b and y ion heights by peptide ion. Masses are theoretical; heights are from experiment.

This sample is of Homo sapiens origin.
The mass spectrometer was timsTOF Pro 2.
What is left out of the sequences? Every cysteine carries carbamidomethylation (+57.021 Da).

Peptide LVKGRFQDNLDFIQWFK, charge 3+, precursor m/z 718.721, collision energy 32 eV
480.261 46 y3
643.846 97 b11++
717.380 22 b12++
721.403 49 y5
773.922 80 b13++
829.504 58 b7
837.952 78 b14++
868.472 50 y6
907.455 44 y14++
971.502 72 y15++
983.499 22 y7
1021.036 100 y16++
1096.583 50 y8
1210.625 24 y9

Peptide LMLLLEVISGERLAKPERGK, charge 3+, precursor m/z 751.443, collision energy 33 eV
245.132 100 b2
358.216 55 b3
393.235 85 y7++
471.300 85 b4
584.384 65 b5
586.331 68 y5
620.860 19 y11++
664.376 47 y12++
714.426 49 y6
720.918 95 y13++
770.452 48 y14++
785.463 59 y7
812.495 51 b7
834.973 86 y15++
891.515 77 y16++
898.547 27 y8
925.579 47 b8
948.057 47 y17++
1004.599 85 y18++
1070.120 80 y19++

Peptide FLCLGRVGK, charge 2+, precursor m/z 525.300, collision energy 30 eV
204.134 32 y2
261.160 39 b2
303.203 4 y3
421.190 49 b3
459.304 18 y4
516.325 73 y5
629.409 54 y6
747.397 23 b6
789.440 100 y7
902.524 22 y8
903.487 26 b8

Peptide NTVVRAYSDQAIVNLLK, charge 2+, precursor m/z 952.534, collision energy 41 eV
487.324 45 y4
586.392 45 y5
641.373 53 b6
898.572 100 y8
1134.554 8 b10
1318.675 52 b12
1531.786 44 b14

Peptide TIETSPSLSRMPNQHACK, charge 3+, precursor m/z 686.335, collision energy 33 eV
215.139 65 b2
307.143 18 y2
378.181 36 y3
445.229 35 b4
493.221 100 y8++
515.240 48 y4
532.261 38 b5
614.787 76 y10++
763.372 66 y13++
806.888 88 y14++
854.394 51 y7
857.412 61 y15++
921.933 66 y16++
1141.535 25 y9
1228.567 31 y10

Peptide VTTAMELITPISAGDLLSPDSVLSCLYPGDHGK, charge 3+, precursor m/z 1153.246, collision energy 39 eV
373.208 100 b4
504.249 45 b5
610.294 55 y6
633.291 68 b6
746.375 54 b7
774.362 35 y14++
859.459 40 b8
960.507 67 b9
1249.615 90 y24++
1300.139 72 y25++
1356.681 62 y26++
1477.744 51 y28++

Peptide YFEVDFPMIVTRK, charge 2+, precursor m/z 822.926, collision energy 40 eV
311.139 48 b2
404.262 81 y3
440.182 71 b3
503.330 27 y4
539.250 38 b4
616.414 25 y5
654.277 40 b5
747.455 21 y6
801.345 46 b6
844.507 100 y7
991.576 85 y8
1029.439 37 b8
1106.603 67 y9
1205.671 29 y10
1334.714 35 y11
1342.639 26 b11

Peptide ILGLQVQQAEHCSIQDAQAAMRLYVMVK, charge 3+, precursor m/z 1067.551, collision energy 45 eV
246.181 65 y2
284.197 52 b3
690.878 73 y12++
912.479 100 y16++
1039.579 36 y8
1225.093 54 y21++
1363.181 33 b24++